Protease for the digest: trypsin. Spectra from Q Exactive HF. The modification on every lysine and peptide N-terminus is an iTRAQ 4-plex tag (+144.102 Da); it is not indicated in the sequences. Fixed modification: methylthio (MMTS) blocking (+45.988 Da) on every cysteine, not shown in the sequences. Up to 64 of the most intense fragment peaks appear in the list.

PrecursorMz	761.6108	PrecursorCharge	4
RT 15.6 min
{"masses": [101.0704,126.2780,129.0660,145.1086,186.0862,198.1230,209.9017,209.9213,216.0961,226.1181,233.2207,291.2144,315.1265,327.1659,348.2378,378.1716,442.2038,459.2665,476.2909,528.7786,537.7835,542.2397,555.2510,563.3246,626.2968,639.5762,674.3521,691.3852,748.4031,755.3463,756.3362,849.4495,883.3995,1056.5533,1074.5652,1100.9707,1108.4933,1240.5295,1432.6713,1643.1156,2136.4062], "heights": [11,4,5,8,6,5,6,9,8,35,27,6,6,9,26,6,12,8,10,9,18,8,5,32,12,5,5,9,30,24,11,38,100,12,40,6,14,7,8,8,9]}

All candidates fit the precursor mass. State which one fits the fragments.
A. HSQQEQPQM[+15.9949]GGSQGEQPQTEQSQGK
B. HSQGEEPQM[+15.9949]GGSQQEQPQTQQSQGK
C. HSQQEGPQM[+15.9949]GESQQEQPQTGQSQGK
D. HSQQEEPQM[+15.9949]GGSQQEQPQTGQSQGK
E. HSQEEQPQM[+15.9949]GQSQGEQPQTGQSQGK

E

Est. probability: 90%
Interpreted peaks:
b6+	883.3995
y9+	1074.5652
y7+	849.4495
int. QP	226.1181
y4+	563.3246
y6+	748.4031
y2+	348.2378
b5+	755.3463
y9++	537.7835
b8+	1108.4933
b4+	626.2968
b6++	442.2038
y9-H2O+	1056.5533
immonium Q	101.0704
y3+	476.2909
y9-H2O++	528.7786
int. PQT	327.1659
y5+	691.3852
tag ion	145.1086
y3-NH3+	459.2665
int. SQ	216.0961
int. GQ	186.0862
int. QGE	315.1265
b5++	378.1716
y1+	291.2144
y5-NH3+	674.3521
int. QP-CO	198.1230